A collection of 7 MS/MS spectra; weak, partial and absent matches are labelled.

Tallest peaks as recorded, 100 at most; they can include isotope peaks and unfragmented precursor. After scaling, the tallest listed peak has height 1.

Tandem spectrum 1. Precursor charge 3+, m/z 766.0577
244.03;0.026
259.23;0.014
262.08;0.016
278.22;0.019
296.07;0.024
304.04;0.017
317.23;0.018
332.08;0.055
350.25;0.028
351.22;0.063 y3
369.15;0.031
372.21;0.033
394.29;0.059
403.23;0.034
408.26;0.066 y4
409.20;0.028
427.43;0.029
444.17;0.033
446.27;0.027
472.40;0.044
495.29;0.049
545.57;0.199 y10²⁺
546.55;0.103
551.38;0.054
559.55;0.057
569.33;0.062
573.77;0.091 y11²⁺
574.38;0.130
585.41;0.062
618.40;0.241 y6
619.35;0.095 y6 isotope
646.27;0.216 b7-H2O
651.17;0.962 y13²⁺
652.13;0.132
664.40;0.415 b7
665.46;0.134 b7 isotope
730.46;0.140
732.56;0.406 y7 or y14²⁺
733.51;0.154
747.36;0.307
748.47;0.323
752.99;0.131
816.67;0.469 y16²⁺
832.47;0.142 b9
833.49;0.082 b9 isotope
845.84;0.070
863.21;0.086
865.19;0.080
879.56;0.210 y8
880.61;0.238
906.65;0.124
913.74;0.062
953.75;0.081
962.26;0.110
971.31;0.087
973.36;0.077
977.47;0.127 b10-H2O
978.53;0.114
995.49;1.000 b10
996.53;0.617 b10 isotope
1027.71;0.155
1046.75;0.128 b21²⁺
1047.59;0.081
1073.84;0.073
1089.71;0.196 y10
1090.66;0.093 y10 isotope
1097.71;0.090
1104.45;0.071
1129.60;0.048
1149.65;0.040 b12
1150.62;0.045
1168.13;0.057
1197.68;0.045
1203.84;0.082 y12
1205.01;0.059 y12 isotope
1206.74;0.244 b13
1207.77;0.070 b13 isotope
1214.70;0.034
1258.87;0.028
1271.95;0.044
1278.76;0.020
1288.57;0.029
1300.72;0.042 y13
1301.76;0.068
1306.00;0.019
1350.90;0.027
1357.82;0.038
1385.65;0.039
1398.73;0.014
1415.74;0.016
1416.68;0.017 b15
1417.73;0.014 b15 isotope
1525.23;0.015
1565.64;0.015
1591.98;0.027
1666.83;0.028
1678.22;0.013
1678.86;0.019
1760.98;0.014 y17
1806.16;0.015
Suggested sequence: YLGGSGEPAYPGGPLFNPLGFGK picked at isotope +1 (prob. 90%) / YLGGSGEPAYPGGPLFN[+0.9840]PLGFGK (prob. 10%)
Backbone bonds with an ion: 12 of 22 | Measured neutral mass: 2295.151 Da (M+1 peak) | Order not fixed by the main ion series: Y1-G6, P8-A9, P14-L15, F16-N17, P18-L19, G22-K23

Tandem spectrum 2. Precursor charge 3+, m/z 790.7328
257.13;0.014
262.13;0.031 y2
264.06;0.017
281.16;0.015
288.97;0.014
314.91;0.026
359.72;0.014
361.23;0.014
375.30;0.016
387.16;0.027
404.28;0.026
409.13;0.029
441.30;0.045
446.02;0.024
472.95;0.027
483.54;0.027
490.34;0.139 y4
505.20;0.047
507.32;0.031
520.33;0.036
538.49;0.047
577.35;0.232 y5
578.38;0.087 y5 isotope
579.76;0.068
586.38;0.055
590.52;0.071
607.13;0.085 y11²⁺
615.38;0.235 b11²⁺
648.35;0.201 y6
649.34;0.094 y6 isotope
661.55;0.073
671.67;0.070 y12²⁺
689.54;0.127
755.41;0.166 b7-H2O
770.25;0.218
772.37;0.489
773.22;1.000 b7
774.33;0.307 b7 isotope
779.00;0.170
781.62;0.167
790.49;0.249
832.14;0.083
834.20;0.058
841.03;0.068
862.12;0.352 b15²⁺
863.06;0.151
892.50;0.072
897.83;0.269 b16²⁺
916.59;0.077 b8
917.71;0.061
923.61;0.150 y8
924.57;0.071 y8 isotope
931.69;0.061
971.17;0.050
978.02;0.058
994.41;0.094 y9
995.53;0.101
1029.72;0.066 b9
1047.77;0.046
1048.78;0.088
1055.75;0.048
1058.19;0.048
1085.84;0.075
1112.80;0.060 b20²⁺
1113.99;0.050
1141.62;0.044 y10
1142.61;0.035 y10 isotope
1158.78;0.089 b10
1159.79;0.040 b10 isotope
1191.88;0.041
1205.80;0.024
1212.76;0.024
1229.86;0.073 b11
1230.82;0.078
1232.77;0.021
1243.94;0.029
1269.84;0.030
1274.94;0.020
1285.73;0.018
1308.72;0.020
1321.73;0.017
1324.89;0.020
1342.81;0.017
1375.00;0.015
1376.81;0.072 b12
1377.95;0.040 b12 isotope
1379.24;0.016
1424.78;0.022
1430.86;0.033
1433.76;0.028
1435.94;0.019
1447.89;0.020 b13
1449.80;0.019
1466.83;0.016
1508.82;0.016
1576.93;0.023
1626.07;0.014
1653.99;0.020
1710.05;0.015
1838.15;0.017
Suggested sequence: LELAQFAE[+14.0157]LEAFAQFASDLDK (prob. 60%) / LE[+14.0157]LAQFAELEAFAQFASDLDK (prob. 25%)
Measured neutral mass: 2369.177 Da

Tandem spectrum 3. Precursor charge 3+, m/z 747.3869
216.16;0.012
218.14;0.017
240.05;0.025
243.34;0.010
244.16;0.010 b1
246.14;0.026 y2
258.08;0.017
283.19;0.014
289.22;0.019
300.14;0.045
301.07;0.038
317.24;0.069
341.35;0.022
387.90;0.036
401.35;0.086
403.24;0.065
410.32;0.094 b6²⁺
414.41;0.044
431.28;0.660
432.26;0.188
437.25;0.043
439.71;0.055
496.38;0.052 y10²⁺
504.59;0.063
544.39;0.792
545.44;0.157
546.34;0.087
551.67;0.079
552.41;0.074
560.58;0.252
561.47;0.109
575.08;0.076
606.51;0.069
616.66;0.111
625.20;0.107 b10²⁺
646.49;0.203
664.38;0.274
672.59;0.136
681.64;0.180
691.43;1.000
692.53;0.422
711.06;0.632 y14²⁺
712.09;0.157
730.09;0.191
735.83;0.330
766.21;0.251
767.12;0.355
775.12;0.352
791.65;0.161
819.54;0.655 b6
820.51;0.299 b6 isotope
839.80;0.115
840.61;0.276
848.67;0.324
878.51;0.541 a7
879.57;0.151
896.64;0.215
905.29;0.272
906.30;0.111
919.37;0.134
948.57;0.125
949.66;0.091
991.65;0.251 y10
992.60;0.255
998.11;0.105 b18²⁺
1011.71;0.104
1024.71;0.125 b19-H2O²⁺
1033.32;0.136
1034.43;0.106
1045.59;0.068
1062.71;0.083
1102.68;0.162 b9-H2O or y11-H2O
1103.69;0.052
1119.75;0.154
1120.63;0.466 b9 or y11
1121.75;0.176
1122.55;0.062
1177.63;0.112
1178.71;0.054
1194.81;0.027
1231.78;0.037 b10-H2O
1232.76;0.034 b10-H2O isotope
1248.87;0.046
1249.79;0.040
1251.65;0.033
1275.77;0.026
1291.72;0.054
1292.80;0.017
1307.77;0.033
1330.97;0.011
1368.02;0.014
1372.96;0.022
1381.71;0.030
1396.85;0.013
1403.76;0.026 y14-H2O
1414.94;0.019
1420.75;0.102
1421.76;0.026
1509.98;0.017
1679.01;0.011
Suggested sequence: [+57.0215]-WGYKNISDVEGVVAGYAKAR (prob. 30%)
Measured neutral mass: 2239.139 Da

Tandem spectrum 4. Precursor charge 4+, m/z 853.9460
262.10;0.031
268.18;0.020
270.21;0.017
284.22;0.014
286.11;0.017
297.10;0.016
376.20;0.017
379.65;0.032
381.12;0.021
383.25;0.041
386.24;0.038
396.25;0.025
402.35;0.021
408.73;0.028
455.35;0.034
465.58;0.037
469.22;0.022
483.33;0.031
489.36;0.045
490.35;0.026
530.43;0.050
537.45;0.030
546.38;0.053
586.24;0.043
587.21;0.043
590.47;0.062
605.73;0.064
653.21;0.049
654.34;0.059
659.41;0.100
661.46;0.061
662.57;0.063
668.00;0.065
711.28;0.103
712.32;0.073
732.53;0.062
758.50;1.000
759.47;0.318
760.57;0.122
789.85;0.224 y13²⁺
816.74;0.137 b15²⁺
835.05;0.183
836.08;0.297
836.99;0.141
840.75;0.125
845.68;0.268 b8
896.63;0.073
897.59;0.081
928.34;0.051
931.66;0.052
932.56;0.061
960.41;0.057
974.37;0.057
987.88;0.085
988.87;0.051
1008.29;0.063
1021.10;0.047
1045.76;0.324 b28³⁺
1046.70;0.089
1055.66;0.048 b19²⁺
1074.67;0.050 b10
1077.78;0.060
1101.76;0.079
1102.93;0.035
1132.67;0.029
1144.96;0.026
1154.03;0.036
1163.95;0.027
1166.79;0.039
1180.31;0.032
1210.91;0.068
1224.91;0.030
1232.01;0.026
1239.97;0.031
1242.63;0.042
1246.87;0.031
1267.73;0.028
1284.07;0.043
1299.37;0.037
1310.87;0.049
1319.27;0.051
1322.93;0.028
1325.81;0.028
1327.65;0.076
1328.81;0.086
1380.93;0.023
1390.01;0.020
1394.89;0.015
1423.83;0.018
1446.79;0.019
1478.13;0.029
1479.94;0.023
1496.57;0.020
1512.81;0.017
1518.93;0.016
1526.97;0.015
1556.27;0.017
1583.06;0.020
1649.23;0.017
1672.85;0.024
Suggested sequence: AKRTLSSTTQTTIEIDSLYEGIDFYSTITR picked at isotope +2 (prob. 40%)
Measured neutral mass: 3411.755 Da (M+2 peak)

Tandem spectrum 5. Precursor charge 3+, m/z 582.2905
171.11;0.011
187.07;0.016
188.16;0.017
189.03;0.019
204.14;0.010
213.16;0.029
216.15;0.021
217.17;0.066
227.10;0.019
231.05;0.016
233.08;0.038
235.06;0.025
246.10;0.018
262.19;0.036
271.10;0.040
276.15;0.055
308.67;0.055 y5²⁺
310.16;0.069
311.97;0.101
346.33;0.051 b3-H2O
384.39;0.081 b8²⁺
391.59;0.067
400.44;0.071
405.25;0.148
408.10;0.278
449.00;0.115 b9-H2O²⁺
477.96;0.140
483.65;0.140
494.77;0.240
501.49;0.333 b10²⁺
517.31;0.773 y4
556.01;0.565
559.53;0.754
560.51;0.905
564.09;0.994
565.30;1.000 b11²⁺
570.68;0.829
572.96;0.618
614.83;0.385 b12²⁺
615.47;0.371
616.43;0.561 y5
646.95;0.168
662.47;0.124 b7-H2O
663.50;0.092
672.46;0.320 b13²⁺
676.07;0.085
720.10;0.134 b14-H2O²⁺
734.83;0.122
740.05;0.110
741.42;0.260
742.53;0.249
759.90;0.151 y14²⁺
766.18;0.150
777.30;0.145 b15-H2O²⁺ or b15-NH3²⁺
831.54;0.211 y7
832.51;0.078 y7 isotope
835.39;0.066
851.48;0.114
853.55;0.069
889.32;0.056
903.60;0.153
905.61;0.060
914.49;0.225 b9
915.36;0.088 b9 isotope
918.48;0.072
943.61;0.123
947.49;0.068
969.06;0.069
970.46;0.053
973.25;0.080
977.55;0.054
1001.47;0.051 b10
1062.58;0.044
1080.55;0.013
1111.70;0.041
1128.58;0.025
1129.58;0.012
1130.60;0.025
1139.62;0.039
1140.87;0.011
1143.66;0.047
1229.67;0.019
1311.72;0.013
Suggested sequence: LLHSGN[+0.9840]GSFSQVDLNR (prob. 90%)
Backbone bonds with an ion: 7 of 15 | From protein: Uncharacterized protein (POPTR_008G172700v4, A0ACC0SMA1) | Residues: 205-220 | Measured neutral mass: 1743.850 Da | Order not fixed by the main ion series: H3-S8, L14-R16

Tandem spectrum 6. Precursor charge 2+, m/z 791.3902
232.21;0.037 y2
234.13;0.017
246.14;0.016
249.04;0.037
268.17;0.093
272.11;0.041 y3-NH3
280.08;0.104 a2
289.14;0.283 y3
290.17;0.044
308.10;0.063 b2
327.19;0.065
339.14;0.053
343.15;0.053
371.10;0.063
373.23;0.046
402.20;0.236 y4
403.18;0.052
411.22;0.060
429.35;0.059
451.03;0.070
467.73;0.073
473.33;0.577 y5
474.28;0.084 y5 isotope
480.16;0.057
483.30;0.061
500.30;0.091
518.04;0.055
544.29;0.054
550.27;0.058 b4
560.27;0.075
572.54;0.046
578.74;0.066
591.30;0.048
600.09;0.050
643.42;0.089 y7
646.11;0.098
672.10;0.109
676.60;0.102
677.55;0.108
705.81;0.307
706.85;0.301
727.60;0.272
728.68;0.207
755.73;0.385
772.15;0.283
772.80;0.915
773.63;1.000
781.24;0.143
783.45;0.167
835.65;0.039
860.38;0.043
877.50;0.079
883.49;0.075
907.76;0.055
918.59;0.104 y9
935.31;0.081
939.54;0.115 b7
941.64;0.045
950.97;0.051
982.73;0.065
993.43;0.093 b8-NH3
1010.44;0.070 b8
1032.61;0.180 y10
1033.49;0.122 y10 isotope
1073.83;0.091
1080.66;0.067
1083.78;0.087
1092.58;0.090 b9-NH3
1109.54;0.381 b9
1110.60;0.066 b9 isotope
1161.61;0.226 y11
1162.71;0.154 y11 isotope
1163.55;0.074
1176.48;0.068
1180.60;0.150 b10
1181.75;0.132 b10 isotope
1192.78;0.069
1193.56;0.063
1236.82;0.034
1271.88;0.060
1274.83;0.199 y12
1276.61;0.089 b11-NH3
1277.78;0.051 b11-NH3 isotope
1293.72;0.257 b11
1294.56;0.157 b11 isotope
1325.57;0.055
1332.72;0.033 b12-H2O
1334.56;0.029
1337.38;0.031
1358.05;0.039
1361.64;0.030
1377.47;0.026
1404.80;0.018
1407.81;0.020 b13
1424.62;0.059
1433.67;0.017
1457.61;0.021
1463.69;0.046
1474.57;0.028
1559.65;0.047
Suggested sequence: [+57.0215]-SYLENQM[+15.9949]AVALGGR (prob. 70%)
Measured neutral mass: 1580.766 Da

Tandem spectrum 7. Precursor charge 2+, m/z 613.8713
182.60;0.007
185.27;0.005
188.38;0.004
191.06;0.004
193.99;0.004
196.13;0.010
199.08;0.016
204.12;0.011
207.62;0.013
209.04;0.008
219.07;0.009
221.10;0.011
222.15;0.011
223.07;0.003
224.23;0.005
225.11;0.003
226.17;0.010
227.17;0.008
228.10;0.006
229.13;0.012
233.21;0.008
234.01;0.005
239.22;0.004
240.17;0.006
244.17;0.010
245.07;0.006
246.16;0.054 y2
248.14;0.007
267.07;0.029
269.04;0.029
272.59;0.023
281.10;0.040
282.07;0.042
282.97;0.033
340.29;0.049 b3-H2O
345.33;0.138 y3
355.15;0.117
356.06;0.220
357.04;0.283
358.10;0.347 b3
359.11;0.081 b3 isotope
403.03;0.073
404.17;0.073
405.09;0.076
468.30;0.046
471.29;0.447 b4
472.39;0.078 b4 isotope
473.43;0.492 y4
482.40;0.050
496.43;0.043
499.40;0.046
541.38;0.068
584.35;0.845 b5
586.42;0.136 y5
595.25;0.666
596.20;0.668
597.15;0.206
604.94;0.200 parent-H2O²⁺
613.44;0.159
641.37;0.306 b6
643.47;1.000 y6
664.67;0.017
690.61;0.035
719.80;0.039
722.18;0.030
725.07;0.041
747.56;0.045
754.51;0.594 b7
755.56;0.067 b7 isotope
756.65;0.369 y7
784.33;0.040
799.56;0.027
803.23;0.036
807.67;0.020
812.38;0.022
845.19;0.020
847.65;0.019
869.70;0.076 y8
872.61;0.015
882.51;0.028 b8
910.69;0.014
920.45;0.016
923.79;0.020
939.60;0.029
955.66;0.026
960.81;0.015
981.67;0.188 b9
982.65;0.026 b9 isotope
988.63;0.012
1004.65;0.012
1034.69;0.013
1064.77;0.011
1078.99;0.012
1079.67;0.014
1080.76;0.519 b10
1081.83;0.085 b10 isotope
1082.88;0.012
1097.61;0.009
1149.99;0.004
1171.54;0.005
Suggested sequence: [+27.9949]-LSELLGIQVVK (prob. 90%)
Backbone bonds with an ion: 8 of 10 | Measured neutral mass: 1225.728 Da | Order not fixed by the main ion series: L1-E3

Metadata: The biological material was derived from Populus tremula x Populus alba. The study asks whether poplar LYM2 paralogs and PcLYM2-2 splice variants are made as proteins and bind chitin. Leaf protein extracts of soil-grown grey poplar were enriched on chitin magnetic beads, and the pull-downs were separated by SDS-PAGE, digested in-gel and analysed by LC-MS/MS; there is no control group. Digestion was done with trypsin. Spectrometer: LTQ Orbitrap Velos. Expect fragment mass errors of up to 0.5 m/z.